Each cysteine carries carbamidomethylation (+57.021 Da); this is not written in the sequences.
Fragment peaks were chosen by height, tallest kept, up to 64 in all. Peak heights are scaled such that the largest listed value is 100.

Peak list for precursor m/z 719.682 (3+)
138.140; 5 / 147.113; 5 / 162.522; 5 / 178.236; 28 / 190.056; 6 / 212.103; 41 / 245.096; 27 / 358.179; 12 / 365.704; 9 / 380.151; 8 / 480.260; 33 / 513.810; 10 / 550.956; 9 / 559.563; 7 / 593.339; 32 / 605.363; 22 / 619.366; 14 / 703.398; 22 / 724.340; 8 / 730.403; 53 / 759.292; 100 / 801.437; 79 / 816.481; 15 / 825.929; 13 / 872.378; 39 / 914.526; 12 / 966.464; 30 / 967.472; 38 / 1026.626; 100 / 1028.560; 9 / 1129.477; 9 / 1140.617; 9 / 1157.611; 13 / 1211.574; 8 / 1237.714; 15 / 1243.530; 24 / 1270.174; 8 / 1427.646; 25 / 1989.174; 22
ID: ERDDGADIQENLAHITGFR - 0.99
Modified residues: none
Formula: C90H141N29O33
Calculated mass: 2156.0247 Da
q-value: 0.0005
Protein's organism: Trichoplusia ni
Measured neutral mass: 2156.024 Da
Cleavage: one end was not made by the enzyme
Order taken from the database: E1-D7, T16-R19
Peak identities: 365.704 -> y6++, 380.151 -> b7++, 480.260 -> y4, 593.339 -> y5, 730.403 -> y6, 759.292 -> b7, 801.437 -> y7, 872.378 -> b8, 914.526 -> y8, 1028.560 -> y9, 1129.477 -> b10, 1157.611 -> y10, 1243.530 -> b11, 1427.646 -> b13

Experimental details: The study's record names Spodoptera frugiperda and Trichoplusia ni. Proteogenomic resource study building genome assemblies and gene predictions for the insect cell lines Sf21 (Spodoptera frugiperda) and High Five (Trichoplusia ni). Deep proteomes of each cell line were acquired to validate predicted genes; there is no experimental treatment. Conditions of this sample: strain: High Five; material: cells; extract: tryptic peptides, high pH reversed-phase prefractionated; method: MaxQuant Andromeda peak list, HCD FTMS. The protease used was trypsin. Where isotope peaks gave a fragment's charge, it was converted to its singly charged m/z.